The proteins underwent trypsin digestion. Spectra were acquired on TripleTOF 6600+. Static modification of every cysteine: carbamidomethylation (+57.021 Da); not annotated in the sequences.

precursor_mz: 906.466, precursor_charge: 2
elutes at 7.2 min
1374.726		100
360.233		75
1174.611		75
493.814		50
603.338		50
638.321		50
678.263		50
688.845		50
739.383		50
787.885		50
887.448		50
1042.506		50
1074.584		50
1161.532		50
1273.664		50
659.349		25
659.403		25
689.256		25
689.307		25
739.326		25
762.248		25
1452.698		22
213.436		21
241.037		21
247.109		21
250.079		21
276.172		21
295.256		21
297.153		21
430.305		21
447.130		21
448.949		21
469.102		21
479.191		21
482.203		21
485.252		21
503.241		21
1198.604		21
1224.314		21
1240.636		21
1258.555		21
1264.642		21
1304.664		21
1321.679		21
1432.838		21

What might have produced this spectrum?
GHDKTVTSVDISPDGKR
Assignment confidence: confident

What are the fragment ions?
360.233	y3
659.349	y6
887.448	y8
1174.611	y11
1273.664	y12
1374.726	y13
638.321	b6
739.383	b7
1240.636	b12
1452.698	b14
485.252	y9-NH3++

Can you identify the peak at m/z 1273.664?
m/z 1273.664 is due to y12, that is, the last 12 residues (VTSVDISPDGKR), charge 1+.